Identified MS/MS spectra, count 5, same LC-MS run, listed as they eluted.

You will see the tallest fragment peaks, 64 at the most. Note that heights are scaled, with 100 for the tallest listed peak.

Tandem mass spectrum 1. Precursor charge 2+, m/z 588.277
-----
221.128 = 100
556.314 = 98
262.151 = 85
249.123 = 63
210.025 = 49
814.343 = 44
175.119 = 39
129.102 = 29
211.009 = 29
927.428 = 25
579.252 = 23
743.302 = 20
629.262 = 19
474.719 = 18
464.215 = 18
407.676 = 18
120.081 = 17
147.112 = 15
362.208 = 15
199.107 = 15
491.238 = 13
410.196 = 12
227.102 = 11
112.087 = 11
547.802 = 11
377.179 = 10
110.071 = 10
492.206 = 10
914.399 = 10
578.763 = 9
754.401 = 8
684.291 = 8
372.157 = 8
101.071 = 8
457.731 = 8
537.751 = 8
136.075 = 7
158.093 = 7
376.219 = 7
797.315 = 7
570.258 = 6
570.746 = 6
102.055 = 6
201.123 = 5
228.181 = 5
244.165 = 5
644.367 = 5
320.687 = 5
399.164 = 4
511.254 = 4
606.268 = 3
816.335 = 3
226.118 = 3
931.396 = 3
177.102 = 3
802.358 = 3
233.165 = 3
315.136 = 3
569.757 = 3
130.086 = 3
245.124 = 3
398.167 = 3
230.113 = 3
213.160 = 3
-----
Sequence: TFLANHDDSR, probability 99%
What each peak is: imm H at 110.071 | imm R-NH3 at 112.087 | imm F at 120.081 | y1-NH3 at 158.093 | y1 at 175.119 | a2 at 221.128 | y2-NH3 at 245.124 | b2 at 249.123 | y2 at 262.151 | y5++ at 315.136 | b3 at 362.208 | y6++ at 372.157 | y3 at 377.179 | y7-NH3++ at 399.164 | y7++ at 407.676 | y8++ at 464.215 | y4 at 492.206 | y9++ at 537.751 | y5 at 629.262 | y6 at 743.302 | y7-NH3 at 797.315 | y7 at 814.343 | b8 at 914.399 | y8 at 927.428

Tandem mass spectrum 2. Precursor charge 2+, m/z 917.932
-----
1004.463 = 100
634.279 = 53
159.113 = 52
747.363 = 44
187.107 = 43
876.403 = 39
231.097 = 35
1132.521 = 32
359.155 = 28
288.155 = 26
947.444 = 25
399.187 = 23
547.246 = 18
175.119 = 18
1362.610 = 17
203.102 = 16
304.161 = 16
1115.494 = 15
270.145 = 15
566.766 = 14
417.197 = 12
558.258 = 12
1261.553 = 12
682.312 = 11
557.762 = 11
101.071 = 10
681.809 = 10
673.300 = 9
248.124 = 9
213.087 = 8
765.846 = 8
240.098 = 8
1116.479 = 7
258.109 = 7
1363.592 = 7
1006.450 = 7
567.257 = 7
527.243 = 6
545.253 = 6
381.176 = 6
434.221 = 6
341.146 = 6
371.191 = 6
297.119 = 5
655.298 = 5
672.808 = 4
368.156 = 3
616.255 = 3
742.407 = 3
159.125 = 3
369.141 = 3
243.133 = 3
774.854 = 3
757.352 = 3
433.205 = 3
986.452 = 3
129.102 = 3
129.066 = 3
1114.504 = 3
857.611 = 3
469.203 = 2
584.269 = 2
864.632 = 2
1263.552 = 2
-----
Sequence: [+43.0058]-MKAVTEQGAELSNEER, probability 95%
What each peak is: imm Q at 101.071 | internal GA at 129.066 | y1 at 175.119 | internal TE-CO at 203.102 | internal TE-H2O at 213.087 | internal TE at 231.097 | internal EQ-H2O at 240.098 | internal EL at 243.133 | internal EQ at 258.109 | y2 at 304.161 | internal TEQ-H2O at 341.146 | internal TEQ at 359.155 | internal GAEL at 371.191 | y3 at 433.205 | y4 at 547.246 | y10-H2O++ at 557.762 | y10++ at 566.766 | y5 at 634.279 | y12-H2O++ at 672.808 | y12-NH3++ at 673.300 | y12++ at 681.809 | y12++ 13C at 682.312 | y6 at 747.363 | b14-H2O++ at 757.352 | y7 at 876.403 | y8 at 947.444 | y9-H2O at 986.452 | y9 at 1004.463 | y10-H2O at 1114.504 | y10-NH3 at 1115.494 | y10 at 1132.521 | y11 at 1261.553 | y12 at 1362.610

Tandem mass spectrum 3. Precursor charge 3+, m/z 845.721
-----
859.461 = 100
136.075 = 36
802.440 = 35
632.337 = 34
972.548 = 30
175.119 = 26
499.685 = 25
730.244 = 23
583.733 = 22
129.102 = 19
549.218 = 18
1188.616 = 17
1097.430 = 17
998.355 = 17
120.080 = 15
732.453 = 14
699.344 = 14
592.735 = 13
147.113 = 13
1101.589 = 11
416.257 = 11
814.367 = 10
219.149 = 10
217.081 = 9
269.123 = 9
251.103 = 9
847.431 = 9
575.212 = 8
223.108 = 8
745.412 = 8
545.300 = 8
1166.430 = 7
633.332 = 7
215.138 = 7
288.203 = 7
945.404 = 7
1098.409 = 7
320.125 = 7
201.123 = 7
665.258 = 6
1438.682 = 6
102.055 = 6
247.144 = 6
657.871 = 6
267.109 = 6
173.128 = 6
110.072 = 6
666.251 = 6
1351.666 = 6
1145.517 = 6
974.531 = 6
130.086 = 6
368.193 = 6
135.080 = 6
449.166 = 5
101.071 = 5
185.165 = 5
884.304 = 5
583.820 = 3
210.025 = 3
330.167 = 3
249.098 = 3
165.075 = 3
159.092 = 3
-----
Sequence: NM[+15.9949]SHEDPGNVSYSEIGGLSEQIR, probability 99%
What each peak is: imm Q at 101.071 | imm E at 102.055 | imm H at 110.072 | imm Y at 136.075 | internal LS-CO at 173.128 | y1 at 175.119 | internal LS at 201.123 | internal SE at 217.081 | internal SY-CO at 223.108 | internal HE-H2O at 249.098 | internal SY at 251.103 | internal HE at 267.109 | internal PGN at 269.123 | y2 at 288.203 | internal SEI at 330.167 | internal PGNV at 368.193 | y3 at 416.257 | b9++ at 499.685 | y4 at 545.300 | b10++ at 549.218 | b11-H2O++ at 583.733 | b11++ at 592.735 | y5 at 632.337 | b12-H2O++ at 665.258 | b6-CH4SO at 666.251 | b6 at 730.244 | y6 at 745.412 | y7 at 802.440 | y8 at 859.461 | y9 at 972.548 | b9 at 998.355 | b10 at 1097.430 | y10 at 1101.589 | y11 at 1188.616 | y12 at 1351.666

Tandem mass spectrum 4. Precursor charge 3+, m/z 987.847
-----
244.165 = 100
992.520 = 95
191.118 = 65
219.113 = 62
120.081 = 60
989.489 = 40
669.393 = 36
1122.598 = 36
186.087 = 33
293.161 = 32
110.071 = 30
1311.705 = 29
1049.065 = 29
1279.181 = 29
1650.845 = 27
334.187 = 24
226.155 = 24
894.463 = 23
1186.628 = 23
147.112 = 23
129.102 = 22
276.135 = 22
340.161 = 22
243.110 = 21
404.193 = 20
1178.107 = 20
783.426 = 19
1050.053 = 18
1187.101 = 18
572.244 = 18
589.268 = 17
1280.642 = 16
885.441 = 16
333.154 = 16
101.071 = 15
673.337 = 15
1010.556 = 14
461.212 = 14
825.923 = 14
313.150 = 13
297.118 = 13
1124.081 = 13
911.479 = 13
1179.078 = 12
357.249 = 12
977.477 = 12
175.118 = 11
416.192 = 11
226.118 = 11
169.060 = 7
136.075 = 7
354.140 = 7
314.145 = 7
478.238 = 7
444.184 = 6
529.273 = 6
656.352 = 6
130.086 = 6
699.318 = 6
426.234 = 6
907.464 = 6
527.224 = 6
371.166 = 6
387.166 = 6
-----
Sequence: AFGQGQQFLPVHPQNPGFVQNPSGALPK with an M+1 precursor, probability 90%
What each peak is: imm Q at 101.071 | imm H at 110.071 | imm F at 120.081 | y1-H2O at 129.102 | y1-NH3 at 130.086 | y1 at 147.112 | internal GQ at 186.087 | a2 at 191.118 | b2 at 219.113 | internal PQ at 226.118 | y2-H2O at 226.155 | internal QN at 243.110 | y2 at 244.165 | b3 at 276.135 | internal PSGA at 313.150 | internal QGQ at 314.145 | internal FGQ at 333.154 | internal PVH at 334.187 | internal PQN at 340.161 | y3 at 357.249 | internal GQGQ at 371.166 | b4-NH3 at 387.166 | b4 at 404.193 | internal NPGF at 416.192 | internal PSGAL at 426.234 | b5-NH3 at 444.184 | b5 at 461.212 | internal PGFVQ at 529.273 | b6-NH3 at 572.244 | b6 at 589.268 | y13++ at 656.352 | y7 at 669.393 | internal PVHPQN at 673.337 | b7-H2O at 699.318 | y8 at 783.426 | y16++ at 825.923 | y17++ at 894.463 | y9 at 911.479 | b9 at 977.477 | y19++ at 992.520 | y10 at 1010.556 | y20++ at 1049.065 | y21++ at 1122.598 | y22-NH3++ at 1178.107 | y22++ at 1186.628 | y24++ at 1279.181 | y13 at 1311.705 | y16 at 1650.845

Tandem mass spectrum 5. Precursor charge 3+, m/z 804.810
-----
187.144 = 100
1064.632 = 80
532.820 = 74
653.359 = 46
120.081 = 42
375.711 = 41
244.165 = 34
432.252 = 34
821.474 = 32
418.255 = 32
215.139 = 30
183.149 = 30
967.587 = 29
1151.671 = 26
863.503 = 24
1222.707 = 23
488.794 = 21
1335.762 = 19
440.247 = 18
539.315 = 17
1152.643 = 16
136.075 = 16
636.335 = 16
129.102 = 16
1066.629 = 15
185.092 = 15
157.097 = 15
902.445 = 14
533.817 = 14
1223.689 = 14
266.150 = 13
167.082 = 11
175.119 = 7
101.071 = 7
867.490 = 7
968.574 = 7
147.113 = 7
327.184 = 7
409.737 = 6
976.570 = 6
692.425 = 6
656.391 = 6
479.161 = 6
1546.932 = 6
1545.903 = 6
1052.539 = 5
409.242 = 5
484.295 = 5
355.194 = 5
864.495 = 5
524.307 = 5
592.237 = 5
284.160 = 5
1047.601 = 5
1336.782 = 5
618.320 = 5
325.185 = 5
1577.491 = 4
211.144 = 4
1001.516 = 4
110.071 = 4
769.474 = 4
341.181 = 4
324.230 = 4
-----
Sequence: TIPSVGVVNPILASPPTLGLLEPK, probability 90%
What each peak is: y1-H2O at 129.102 | y1 at 147.113 | internal VG at 157.097 | internal PS-H2O at 167.082 | internal IP-CO at 183.149 | internal PS at 185.092 | a2 at 187.144 | internal IP at 211.144 | b2 at 215.139 | y2 at 244.165 | internal PSV-H2O at 266.150 | internal PSV at 284.160 | internal PIL at 324.230 | internal NPI at 325.185 | internal PSVG at 341.181 | y3-H2O at 355.194 | internal PPTL at 409.242 | internal PSVGV at 440.247 | y9++ at 484.295 | y10-NH3++ at 524.307 | y10++ at 532.820 | internal PSVGVV at 539.315 | y6 at 656.391 | y7 at 769.474 | y16-H2O++ at 821.474 | b9 at 867.490 | y9 at 967.587 | y10-NH3 at 1047.601 | y10 at 1064.632 | y11 at 1151.671 | y12 at 1222.707 | y13 at 1335.762 | y15 at 1545.903

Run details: Sampled organism(s): Homo sapiens. The sample: strain: primary erythroid progenitor (CFU-E) cells; material: whole cell lysate; clinical group: healthy donor; treatment: unstimulated, growth factor deprived; method: label-free LC-MS/MS, Q Exactive. Fragment ions were generated by HCD.